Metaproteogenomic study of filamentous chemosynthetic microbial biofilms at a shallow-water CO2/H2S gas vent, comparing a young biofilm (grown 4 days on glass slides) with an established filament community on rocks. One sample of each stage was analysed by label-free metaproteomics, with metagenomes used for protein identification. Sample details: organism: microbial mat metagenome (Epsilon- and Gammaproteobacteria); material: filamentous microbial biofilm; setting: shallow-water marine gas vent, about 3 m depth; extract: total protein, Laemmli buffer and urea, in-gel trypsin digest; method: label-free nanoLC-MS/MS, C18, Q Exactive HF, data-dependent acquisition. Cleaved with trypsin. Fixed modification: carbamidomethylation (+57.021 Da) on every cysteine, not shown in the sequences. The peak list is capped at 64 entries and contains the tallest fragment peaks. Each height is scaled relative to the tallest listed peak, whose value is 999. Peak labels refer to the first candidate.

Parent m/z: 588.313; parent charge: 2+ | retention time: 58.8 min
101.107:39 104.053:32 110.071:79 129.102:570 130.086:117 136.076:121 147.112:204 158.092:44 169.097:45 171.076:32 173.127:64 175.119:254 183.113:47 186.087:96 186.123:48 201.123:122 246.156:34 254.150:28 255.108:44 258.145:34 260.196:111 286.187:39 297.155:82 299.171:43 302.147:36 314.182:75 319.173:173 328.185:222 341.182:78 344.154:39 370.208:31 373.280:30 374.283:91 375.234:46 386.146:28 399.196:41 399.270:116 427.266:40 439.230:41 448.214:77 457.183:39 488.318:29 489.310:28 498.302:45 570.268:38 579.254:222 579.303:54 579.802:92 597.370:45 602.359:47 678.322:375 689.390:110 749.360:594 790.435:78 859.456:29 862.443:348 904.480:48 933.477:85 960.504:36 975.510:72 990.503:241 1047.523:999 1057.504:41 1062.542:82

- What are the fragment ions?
  101.107 a1, 104.053 imm(M), 158.092 y1-NH3, 169.097 b2-NH3, 175.119 y1, 186.087 internal GGA, 186.123 b2, 286.187 a4, 297.155 b4-NH3, 299.171 internal GGAL, 302.147 y3-NH3, 314.182 b4, 319.173 y3, 399.270 a5, 427.266 b5, 448.214 y4, 498.302 b6, 579.254 y5, 579.303 p-H2O++, 579.802 p-NH3++, 597.370 b7, 678.322 y6, 749.360 y7, 862.443 y8, 933.477 y9, 990.503 y10, 1047.523 y11

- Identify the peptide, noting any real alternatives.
  KGGALAVMESGR
Confidence: 99%